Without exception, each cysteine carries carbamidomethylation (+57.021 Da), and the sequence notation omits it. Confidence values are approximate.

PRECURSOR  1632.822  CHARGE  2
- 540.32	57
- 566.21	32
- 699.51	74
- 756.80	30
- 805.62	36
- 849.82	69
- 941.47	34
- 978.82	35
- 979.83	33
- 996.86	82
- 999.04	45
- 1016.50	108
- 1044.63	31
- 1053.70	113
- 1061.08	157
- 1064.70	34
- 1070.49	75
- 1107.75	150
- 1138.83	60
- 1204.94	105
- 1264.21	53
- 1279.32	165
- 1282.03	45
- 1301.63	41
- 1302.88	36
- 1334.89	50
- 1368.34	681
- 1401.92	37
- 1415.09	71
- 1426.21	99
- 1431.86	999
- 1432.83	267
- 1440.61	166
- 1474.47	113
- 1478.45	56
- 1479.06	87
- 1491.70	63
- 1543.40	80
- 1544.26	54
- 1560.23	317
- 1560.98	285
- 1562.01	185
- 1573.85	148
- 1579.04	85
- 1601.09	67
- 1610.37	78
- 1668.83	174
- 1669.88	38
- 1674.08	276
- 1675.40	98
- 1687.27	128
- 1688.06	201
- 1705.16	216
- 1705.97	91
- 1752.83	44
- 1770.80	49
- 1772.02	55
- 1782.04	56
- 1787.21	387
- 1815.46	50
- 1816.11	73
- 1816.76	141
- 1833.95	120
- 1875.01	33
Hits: {"TSLLDNM[Oxidation]IGVGDM[Oxidation]VLLEPLNEETFINNLK": "fairly high"}
Calculated mass: 3263.6305 Da | Explained intensity: 50% | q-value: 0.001 | Measured neutral mass: 3263.629 Da
What each peak is:
| m/z | ion |
|---|---|
| 849.82 | y7 |
| 978.82 | y8 |
| 1107.75 | y9 |
| 1334.89 | y11 |
| 1431.86 | y12 |
| 1674.08 | y14 |
| 1787.21 | y15 |
| 1368.34 | y24++ |
| 1479.06 | b14 |
| 1705.16 | b16 |
| 1833.95 | b17 |
| 1573.85 | b15-H2O |
| 1688.06 | b16-NH3 |
| 1816.11 | b17-H2O |
| 1204.94 | a12 or y10-NH3 |
| 1432.83 | y12 iso1 |
| 1705.97 | b16 iso1 |

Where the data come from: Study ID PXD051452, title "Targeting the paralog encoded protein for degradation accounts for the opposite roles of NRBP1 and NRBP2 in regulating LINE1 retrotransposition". The biological material was derived from Homo sapiens. The sample: strain: MCF-7; material: cells; extract: immunoprecipitate, in-gel trypsin digest. Proteins were subjected to digestion with trypsin. Fragment masses are of low resolution, good to about 0.5 m/z.